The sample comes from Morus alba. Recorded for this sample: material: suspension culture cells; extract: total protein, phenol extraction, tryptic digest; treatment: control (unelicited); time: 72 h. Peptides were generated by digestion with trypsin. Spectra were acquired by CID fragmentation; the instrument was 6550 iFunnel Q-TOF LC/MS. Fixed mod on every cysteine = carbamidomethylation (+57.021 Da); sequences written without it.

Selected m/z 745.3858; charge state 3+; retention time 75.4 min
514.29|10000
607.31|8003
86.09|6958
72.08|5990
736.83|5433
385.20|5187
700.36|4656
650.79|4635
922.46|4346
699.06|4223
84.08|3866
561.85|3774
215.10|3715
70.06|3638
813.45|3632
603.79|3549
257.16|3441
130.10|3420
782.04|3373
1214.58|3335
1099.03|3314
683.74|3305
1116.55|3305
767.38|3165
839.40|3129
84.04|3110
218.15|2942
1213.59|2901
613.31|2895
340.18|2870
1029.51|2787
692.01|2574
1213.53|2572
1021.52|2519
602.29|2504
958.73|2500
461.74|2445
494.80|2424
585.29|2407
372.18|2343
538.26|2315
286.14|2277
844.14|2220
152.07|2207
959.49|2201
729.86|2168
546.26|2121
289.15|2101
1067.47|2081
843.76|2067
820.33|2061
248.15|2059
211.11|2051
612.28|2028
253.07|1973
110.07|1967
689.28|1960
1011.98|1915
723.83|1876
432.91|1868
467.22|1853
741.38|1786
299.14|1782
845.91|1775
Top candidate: VDAVVAFYGVPSSELADPAQAK
Estimated confidence: almost certain, 99%
Error: +4.0 ppm; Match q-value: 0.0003; From protein: Protein usf (L484_011926, W9QIC5); Protein positions: 189-210; Observed mass: 2233.136 Da
Explained peaks:
70.06	imm P
72.08	imm V
84.08	imm K-17
86.09	imm L/I
215.10	b2
218.15	y2
286.14	b3
385.20	b4
514.29	y5
585.29	int. PSSELA
607.31	y12^2
700.36	y7
813.45	y8
922.46	b9
1021.52	b10
1029.51	y10
1116.55	y11
1213.59	y12